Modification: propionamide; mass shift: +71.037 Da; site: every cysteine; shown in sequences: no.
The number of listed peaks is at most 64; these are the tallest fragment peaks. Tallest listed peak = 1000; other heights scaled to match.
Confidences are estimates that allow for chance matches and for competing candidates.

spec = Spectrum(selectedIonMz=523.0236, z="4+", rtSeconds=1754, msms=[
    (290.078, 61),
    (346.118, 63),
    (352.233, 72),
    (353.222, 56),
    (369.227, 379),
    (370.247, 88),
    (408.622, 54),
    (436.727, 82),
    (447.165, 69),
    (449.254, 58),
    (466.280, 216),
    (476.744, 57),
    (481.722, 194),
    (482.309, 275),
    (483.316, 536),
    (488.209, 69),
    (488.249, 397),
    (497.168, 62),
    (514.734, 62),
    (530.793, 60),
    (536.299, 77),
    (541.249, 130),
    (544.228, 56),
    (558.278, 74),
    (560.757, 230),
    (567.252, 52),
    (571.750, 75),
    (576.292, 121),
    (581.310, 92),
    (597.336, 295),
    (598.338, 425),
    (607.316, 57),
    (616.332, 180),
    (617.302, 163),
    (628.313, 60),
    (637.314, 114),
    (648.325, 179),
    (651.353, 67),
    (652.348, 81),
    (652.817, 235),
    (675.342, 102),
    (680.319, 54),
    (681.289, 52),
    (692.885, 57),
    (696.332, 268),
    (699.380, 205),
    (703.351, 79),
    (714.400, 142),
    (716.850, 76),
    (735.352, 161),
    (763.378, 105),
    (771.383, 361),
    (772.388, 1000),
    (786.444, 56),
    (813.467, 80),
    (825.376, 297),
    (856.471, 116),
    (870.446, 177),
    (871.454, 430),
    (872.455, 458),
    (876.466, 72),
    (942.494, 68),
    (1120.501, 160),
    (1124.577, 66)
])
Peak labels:
  825.376 y6
  696.332 y5
  652.817 y11²⁺
  560.757 y9²⁺
  466.280 y3
  481.722 y7²⁺
  617.302 y10²⁺
  1120.501 y9
  714.400 b6
  856.471 b8
  581.310 y4
  370.247 b3
  716.850 y13²⁺
  352.233 b3-H2O
  497.168 internal-HEDD
  449.254 y3-NH3
  353.222 b3-NH3
Proposed sequence: KQLLCGAAIGTHEDDKYR
How sure: near certain
Elemental formula: C89H145N27O29S; Calculated monoisotopic mass: 2088.0422 Da; Precursor mass error: +11.0 ppm; Intensity explained: 24%; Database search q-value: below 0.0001; Species: Homo sapiens; Measured neutral mass: 2088.065 Da; Residues the ladder does not order: K1-L3, L4-C5, G10-T11, K16-R18
Probable second peptide in the scan: TAVCDIPPR [z=2] - y3 369.227, y4 482.309, y5 597.336, y6 771.383

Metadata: Organism of origin: Homo sapiens. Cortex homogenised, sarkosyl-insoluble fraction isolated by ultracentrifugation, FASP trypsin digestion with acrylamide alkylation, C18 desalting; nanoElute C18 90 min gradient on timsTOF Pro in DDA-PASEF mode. Sample conditions: material: cerebral cortex; clinical group: chronic traumatic encephalopathy; extract: sarkosyl-insoluble fraction. Proteolytic enzyme: trypsin. The mass spectrometer was timsTOF Pro.